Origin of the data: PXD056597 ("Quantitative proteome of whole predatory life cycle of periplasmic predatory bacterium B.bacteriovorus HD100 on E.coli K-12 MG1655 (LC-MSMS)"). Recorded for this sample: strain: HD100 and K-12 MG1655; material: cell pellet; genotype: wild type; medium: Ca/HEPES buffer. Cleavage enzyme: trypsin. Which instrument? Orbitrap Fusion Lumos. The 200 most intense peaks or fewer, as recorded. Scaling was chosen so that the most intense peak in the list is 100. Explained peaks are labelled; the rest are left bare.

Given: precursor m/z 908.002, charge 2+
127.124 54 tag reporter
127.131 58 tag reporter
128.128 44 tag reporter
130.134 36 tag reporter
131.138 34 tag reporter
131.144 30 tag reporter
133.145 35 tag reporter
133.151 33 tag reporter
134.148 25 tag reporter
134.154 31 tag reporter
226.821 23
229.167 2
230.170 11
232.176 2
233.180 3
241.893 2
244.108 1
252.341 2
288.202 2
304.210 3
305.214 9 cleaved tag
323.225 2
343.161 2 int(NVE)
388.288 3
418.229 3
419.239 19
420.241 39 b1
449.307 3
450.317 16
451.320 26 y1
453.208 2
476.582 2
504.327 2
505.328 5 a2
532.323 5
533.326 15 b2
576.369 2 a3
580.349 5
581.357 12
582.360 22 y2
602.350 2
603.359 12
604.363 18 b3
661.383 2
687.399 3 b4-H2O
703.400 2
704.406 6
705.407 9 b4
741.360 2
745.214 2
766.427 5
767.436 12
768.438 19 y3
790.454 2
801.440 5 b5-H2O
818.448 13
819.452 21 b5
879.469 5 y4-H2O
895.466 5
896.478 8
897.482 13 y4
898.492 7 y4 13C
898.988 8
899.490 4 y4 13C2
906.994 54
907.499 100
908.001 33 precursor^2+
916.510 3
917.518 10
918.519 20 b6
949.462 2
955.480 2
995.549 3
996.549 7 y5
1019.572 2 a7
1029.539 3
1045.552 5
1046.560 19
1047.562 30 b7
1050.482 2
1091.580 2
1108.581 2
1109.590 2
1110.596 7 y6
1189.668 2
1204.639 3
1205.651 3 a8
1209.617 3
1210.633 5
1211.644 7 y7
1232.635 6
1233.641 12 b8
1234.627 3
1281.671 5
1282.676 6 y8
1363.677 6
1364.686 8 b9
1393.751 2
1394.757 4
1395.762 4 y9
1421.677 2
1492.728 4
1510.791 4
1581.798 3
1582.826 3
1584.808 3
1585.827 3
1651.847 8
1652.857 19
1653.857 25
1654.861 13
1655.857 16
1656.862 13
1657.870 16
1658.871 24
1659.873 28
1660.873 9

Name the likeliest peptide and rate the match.
[+304.2071]-DIATNVEWMK[+304.2071]
Posterior probability: 99%
Competing matches: -

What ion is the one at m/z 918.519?
m/z 918.519, ion b6, the first 6 residues (DIATNV), charge 1+.

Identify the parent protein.
Peptidoglycan-associated lipoprotein (pal, Q6MQ51), residues 80 to 89.

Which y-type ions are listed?
y1, y2, y3, y4, y5, y6, y7, y8 and y9.